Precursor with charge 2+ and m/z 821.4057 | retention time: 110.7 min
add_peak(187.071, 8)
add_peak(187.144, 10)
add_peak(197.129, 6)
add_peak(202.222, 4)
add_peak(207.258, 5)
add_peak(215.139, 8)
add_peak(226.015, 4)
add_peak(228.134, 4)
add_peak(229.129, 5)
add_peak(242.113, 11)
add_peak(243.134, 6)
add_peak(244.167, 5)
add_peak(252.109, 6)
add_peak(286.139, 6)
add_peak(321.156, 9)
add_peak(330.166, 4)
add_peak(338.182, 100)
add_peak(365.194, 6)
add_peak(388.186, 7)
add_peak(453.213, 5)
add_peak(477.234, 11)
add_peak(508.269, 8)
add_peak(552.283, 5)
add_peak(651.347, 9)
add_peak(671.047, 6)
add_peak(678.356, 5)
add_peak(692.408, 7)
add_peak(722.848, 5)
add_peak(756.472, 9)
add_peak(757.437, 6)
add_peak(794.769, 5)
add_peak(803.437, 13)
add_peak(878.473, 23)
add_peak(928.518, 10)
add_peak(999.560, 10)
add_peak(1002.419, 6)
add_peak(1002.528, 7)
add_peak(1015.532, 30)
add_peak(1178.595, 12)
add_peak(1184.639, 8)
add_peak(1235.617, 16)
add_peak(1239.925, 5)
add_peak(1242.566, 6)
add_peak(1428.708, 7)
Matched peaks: 338.182 -> y2 +YR | 453.213 -> y3 +D | 552.283 -> y4 +V | 651.347 -> y5 +V | 878.473 -> y7 +NL | 1015.532 -> y8 +H | 508.269 -> y8++ | 1178.595 -> y9 +Y | 1235.617 -> y10 +G | 321.156 -> y2-NH3 | 242.113 -> b3-H2O | 228.134 -> int NL | 252.109 -> int HN | 365.194 -> int HNL | 477.234 -> int VVDY
Candidates, best first:
1) GTTFGYHNLVVDYR (99%)
Modified residues: none; Error: +1.3 ppm; Cleavages seen: 8 of 13; Organism: Chlorobaculum tepidum; Stretches of unproven order: G1-F4, N8-L9, Y13-R14
Probable second peptide in the scan: TLDEGQAGDNAGLLLR [z=2] - 215.139 -> b2 | 330.166 -> b3 | 756.472 -> y7 | 928.518 -> y9 | 999.560 -> y10 | 1184.639 -> y12 | 1242.566 -> b13 | 1428.708 -> y14

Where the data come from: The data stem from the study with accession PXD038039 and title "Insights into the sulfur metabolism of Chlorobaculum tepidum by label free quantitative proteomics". Sample: Chlorobaculum tepidum TLS. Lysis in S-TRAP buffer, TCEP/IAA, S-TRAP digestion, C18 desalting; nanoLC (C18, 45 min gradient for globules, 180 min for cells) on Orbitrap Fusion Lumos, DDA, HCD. Experimental condition: material: whole cell lysate; time: 40 hours post incubation. Digestion of the proteins employed trypsin. Precursors were fragmented using HCD.